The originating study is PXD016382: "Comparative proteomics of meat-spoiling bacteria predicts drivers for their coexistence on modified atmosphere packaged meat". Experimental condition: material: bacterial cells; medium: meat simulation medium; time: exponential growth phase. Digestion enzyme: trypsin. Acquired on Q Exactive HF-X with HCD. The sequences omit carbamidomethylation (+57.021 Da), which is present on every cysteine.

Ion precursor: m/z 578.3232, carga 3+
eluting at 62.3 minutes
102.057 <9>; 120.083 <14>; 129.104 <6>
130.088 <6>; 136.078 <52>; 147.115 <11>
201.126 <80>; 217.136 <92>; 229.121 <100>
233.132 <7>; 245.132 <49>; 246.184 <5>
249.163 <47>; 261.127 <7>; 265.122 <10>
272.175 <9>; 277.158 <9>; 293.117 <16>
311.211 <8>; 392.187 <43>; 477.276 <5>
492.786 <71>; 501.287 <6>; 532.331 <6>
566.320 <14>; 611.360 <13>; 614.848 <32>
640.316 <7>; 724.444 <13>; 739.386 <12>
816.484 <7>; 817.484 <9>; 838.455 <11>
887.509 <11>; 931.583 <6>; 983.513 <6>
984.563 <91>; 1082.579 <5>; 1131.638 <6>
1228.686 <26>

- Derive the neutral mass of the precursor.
  1731.948 Da [(m/z − 1.00728) × 3].

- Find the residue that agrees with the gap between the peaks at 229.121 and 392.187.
  Measured gap 163.066 versus residue mass 163.063: a match to tyrosine (Y).

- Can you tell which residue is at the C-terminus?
  It is lysine (K).

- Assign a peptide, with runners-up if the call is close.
  VEYIPFPYLHEVVK - confident, 99%

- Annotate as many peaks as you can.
  147.115 -> y1, 246.184 -> y2, 611.360 -> y5, 724.444 -> y6, 887.509 -> y7, 984.563 -> y8, 492.786 -> y8++, 1131.638 -> y9, 566.320 -> y9++, 1228.686 -> y10, 614.848 -> y10++, 229.121 -> b2, 392.187 -> b3, 129.104 -> y1-H2O, 130.088 -> y1-NH3, 201.126 -> a2, 217.136 -> int. PF-CO, 233.132 -> int. PY-CO, 245.132 -> int. PF, 249.163 -> int. YI-CO, 261.127 -> int. PY, 265.122 -> int. EY-CO, 277.158 -> int. YI, 293.117 -> int. EY, 640.316 -> int. PYLHE, 739.386 -> int. PYLHEV, 102.057 -> E immonium, 120.083 -> F immonium, 136.078 -> Y immonium